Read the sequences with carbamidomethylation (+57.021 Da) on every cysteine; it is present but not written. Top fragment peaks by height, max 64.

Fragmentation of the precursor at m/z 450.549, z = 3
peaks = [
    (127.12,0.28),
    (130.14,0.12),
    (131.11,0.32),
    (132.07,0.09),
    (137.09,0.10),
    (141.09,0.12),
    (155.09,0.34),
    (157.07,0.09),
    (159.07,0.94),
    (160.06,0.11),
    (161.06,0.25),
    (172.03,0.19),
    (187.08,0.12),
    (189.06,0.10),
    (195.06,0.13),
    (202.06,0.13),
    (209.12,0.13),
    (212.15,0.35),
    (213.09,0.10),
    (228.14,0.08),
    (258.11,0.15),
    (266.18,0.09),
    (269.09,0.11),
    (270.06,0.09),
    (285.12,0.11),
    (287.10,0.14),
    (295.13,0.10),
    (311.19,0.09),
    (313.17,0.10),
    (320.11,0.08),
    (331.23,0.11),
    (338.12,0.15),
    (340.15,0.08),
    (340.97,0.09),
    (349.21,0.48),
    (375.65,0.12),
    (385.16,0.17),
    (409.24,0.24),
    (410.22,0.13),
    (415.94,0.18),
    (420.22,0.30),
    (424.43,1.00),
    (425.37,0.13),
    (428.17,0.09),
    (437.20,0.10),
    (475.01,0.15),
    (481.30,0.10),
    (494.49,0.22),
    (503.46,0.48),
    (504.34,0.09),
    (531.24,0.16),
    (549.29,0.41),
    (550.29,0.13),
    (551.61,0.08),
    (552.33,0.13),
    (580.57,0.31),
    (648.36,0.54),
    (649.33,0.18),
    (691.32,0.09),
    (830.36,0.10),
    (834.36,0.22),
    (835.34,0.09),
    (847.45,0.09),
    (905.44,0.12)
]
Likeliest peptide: ASNGDAWVEAHGK[+8.0142]
ID confidence: very strong
Runners-up: none found
Modified residues: a heavy SILAC label on K13
Formula: C51[13C]6H84N16[15N]2O20
Share of listed intensity explained: 33%
Protein: Stress-70 protein, mitochondrial (HSPA9, P38646)
Residues: 147-159
Peak annotations:
155.09  y1
212.15  y2
349.21  y3
420.22  y4
549.29  y5
648.36  y6
834.36  y7
905.44  y8
331.23  y3-H2O
531.24  y5-H2O
141.09  b2-H2O
428.17  b5-NH3
131.11  a2
137.09  y1-H2O or b3^2+
550.29  y5 M+1
649.33  y6 M+1
835.34  y7 M+1

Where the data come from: Taxonomy: Homo sapiens. Data acquired on Orbitrap Fusion. The fragment scans are low resolution (about ±0.5 m/z).